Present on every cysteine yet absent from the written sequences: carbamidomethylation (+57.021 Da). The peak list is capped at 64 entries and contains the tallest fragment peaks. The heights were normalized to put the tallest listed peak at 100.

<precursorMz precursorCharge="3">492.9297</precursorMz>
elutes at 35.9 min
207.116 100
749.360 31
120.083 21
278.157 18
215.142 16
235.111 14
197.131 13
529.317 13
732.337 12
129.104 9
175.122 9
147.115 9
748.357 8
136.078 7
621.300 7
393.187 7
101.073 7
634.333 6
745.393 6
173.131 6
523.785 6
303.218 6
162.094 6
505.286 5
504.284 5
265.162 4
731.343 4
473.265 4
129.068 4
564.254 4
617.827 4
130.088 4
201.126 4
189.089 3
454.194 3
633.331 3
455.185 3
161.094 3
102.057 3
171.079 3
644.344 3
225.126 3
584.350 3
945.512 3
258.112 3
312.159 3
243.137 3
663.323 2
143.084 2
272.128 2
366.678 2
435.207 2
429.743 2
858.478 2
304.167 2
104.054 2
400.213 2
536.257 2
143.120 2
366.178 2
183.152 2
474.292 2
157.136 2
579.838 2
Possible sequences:
1) EISTTSLTDPEKR - 0.99
Error: +13.9 ppm | Share of listed intensity explained: 19% | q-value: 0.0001 | Neutral mass: 1475.767 Da | Residues whose order the peaks leave open: E1-I2, S3-T4, P10-E11
Annotation: 102.057 (a1); 175.122 (y1); 215.142 (a2); 225.126 (b2-H2O); 243.137 (b2); 265.162 (y4++); 303.218 (y2); 312.159 (b3-H2O); 429.743 (y7++); 473.265 (y8++); 523.785 (y9++); 529.317 (y4); 617.827 (y11++); 644.344 (y5); 745.393 (y6); 858.478 (y7); 945.512 (y8)

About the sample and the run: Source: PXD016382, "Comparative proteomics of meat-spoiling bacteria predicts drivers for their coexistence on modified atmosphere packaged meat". Conditions of this sample: material: bacterial cells; medium: meat simulation medium; time: exponential growth phase. The digesting enzyme was trypsin. Fragmentation by HCD; spectra measured on Q Exactive HF-X.